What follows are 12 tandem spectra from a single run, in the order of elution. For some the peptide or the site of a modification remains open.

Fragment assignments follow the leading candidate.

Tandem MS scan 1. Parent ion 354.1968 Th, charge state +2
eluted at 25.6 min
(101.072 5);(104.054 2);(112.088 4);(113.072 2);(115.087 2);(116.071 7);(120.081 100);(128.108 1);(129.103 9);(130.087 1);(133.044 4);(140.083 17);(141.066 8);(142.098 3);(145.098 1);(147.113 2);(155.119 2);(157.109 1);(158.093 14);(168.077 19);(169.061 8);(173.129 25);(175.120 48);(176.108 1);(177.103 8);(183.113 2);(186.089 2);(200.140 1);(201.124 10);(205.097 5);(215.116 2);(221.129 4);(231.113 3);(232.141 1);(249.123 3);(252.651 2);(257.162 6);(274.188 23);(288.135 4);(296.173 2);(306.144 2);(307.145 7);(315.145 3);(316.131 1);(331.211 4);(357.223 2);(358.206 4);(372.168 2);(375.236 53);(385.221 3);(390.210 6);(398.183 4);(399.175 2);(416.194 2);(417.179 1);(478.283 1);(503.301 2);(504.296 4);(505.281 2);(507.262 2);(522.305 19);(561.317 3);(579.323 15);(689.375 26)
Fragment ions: no assignments
Top hit: no peptide assigned
Precursor neutral mass: 706.379 Da

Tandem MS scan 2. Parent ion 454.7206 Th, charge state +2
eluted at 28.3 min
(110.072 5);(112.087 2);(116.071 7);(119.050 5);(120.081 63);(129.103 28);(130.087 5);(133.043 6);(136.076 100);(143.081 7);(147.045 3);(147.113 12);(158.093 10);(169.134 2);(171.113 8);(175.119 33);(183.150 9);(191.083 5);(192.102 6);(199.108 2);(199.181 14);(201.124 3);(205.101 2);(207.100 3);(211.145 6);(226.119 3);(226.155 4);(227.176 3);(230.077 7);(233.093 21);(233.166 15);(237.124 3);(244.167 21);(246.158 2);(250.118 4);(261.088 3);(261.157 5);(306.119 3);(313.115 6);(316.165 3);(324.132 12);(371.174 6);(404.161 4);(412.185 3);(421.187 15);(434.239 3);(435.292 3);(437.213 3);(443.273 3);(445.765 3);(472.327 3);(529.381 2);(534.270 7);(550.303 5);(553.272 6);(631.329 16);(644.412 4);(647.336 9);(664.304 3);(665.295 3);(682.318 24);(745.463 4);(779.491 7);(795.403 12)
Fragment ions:
imm(Y) 136.076
y1-H2O 129.103
y5 631.329
y3 421.187
y1 147.113
y4 534.270
internal-PLC(cam) 371.174
imm(C(cam)) 133.043
y2 261.157
y1-NH3 130.087
a2 250.118
y3-NH3 404.161
y5^2+ 316.165
b2-NH3 261.088
Top hit: YNPLC(cam)NK
Conf.: highly likely, 90%
Calculated monoisotopic mass: 907.4222 Da; Precursor mass error: +4.9 ppm; Intensity explained: 35%; Precursor neutral mass: 907.427 Da

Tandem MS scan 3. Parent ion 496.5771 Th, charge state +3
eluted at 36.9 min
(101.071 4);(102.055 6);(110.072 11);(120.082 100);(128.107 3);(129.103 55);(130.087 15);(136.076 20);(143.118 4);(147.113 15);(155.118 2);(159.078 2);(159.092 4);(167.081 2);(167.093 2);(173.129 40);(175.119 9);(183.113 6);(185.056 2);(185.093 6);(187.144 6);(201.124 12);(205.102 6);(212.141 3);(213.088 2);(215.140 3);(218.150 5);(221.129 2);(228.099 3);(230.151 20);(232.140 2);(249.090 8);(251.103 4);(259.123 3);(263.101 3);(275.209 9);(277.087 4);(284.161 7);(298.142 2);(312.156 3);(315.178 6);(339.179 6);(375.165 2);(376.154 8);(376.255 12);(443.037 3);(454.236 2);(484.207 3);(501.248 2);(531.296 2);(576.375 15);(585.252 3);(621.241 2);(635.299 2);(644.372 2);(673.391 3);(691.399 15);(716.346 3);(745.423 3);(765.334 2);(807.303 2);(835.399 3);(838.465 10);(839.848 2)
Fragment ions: no assignments
Top hit: no confident match
Precursor neutral mass: 1486.709 Da
Some peaks fit a peptide that may have been co-isolated: M(ox)EVDGTFDSLTKK [z=3] - y1 147.113, y2 275.209, b2 277.087, b3 376.154, y3 376.255, y5 576.375, y6 691.399, y7 838.465

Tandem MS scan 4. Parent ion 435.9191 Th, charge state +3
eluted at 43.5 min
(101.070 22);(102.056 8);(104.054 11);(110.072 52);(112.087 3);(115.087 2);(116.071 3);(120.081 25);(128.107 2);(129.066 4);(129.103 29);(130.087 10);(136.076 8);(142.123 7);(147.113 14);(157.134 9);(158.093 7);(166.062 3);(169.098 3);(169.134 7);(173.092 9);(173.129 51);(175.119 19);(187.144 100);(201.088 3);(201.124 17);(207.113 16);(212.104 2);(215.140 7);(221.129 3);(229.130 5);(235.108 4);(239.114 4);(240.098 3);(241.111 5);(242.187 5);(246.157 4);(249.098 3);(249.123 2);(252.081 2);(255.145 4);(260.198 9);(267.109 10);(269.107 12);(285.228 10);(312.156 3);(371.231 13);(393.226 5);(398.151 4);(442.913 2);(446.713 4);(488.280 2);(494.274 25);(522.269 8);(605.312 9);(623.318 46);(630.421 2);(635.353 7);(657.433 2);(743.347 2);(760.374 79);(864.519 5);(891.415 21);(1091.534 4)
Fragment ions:
y1-H2O 129.103
imm(F) 120.081
imm(Q) 101.070
y1 147.113
y3-H2O 371.231
y1-NH3 130.087
y2 260.198
a2 157.134
imm(E) 102.056
y2-H2O 242.187
y7 864.519
y5 630.421
y8-NH3^2+ 488.280
Top hit: LAEQSFLKEIK
Conf.: about even, 60%
Precursor neutral mass: 1304.735 Da
Probable second peptide in the scan: TLSLMHETFAR [z=3] - y1 175.119, b2 215.140, y2 246.157, y3 393.226, y4 494.274, y5 623.318, y6 760.374, y7 891.415, y9 1091.534

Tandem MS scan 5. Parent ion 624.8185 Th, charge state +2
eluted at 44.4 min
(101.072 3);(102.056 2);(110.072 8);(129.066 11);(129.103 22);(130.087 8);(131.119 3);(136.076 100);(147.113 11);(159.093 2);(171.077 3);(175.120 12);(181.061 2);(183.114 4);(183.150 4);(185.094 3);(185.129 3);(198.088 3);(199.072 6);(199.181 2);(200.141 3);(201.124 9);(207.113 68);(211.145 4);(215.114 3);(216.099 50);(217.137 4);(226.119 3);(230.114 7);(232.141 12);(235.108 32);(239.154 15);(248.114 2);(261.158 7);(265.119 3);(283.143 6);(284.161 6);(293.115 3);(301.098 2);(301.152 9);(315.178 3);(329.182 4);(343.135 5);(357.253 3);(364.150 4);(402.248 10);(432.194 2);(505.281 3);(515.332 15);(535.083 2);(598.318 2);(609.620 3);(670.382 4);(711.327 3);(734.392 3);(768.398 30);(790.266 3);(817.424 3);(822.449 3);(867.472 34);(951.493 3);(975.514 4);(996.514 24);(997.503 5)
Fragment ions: no assignments
Top hit: not identified
Precursor neutral mass: 1247.622 Da

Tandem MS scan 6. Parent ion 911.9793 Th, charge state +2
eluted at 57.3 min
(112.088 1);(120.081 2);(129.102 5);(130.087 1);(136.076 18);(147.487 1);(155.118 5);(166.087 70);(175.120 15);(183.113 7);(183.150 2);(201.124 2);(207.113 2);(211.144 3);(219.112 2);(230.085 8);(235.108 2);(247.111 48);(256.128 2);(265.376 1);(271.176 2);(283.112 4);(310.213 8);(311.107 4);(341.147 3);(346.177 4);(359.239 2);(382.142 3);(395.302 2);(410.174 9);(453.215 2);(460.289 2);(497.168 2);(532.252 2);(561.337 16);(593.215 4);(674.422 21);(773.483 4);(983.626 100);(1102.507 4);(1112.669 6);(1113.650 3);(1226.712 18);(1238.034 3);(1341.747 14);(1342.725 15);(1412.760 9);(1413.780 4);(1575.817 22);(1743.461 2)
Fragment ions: no assignments
Top hit: none found
Precursor neutral mass: 1821.944 Da
Some peaks fit a peptide that may have been co-isolated: VM(ox)YADNEPLVITTAIR [z=2] - y1 175.120, b2 247.111, y3 359.239, b3 410.174, y4 460.289, y5 561.337, y6 674.422, y7 773.483, y9 983.626, y10 1112.669, y11 1226.712

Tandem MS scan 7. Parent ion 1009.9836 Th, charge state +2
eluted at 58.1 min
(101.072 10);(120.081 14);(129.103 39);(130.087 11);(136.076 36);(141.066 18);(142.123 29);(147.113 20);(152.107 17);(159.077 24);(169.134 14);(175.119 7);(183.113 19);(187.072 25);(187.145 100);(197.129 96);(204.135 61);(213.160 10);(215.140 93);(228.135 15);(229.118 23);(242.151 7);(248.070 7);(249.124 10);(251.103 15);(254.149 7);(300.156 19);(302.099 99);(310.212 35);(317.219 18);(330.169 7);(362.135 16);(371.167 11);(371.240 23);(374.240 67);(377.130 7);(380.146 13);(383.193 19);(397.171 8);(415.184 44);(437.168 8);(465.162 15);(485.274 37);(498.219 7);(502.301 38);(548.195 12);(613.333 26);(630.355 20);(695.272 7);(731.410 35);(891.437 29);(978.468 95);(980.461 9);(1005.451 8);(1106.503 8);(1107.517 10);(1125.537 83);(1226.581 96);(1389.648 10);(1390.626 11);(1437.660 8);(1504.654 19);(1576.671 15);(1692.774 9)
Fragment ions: no assignments
Top hit: no peptide assigned
Precursor neutral mass: 2017.953 Da

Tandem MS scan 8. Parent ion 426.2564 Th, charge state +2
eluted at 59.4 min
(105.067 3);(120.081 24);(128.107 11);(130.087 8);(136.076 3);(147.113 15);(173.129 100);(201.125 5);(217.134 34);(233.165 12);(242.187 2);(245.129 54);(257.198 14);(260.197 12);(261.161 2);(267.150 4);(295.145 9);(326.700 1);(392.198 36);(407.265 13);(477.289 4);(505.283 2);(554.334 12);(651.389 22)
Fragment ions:
a2 173.129
internal-PF 245.129
internal-PFF 392.198
internal-PF-CO 217.134
imm(F) 120.081
y5 651.389
y1 147.113
y3 407.265
y2 260.197
y4 554.334
internal-FL-CO 233.165
internal-FF 295.145
y1-NH3 130.087
b2 201.125
internal-FF-CO 267.150
internal-IPFF 505.283
y2-H2O 242.187
internal-FL 261.161
Top hit: SIPFFLK
Conf.: highly likely, 90%
Calculated monoisotopic mass: 850.4953 Da; Precursor mass error: +3.5 ppm; Intensity explained: 91%; Precursor neutral mass: 850.498 Da

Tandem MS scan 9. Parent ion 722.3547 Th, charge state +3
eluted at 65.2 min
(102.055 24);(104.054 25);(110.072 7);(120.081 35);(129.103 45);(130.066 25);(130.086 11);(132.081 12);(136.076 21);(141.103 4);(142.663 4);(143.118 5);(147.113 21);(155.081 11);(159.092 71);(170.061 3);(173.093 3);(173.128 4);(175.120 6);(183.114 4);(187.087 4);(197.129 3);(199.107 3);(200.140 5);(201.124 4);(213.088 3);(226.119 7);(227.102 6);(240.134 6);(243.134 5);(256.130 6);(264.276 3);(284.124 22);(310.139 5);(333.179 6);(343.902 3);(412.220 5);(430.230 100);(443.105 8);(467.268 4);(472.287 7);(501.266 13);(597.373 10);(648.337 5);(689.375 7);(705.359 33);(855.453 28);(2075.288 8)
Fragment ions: no assignments
Top hit: unassigned
Precursor neutral mass: 2164.042 Da
Some peaks fit a peptide that may have been co-isolated: KQINIEEMATDWGFAPGEK [z=3] - y1 147.113, y3 333.179, y4 430.230, y5 501.266, b5 597.373, y6 648.337, y7 705.359, b7 855.453

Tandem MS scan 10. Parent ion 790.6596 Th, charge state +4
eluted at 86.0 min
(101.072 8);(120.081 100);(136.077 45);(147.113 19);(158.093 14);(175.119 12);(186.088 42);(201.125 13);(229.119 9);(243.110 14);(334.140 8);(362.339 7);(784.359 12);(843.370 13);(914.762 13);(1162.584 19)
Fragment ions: no assignments
Top hit: no confident match
Precursor neutral mass: 3158.609 Da

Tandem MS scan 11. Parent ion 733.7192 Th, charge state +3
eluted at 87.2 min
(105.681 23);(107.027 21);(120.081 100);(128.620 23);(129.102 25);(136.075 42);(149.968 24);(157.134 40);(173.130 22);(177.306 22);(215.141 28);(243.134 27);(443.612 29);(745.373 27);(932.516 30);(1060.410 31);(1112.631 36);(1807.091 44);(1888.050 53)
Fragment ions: no assignments
Top hit: unidentified
Precursor neutral mass: 2198.136 Da

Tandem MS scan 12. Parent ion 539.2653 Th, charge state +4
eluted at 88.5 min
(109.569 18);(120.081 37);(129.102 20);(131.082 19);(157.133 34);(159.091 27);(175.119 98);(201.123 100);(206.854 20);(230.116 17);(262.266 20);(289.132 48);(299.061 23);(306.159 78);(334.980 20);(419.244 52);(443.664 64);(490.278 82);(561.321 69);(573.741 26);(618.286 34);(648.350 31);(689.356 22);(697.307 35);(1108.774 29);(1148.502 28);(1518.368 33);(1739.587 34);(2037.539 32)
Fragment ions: no assignments
Top hit: not identified
Precursor neutral mass: 2153.032 Da

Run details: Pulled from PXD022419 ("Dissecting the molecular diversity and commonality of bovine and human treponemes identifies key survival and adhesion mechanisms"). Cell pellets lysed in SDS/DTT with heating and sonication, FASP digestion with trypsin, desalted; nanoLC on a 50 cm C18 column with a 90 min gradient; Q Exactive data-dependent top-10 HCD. Sample conditions: material: cell pellet. Digestion of the proteins employed trypsin. Acquisition was done on Q Exactive.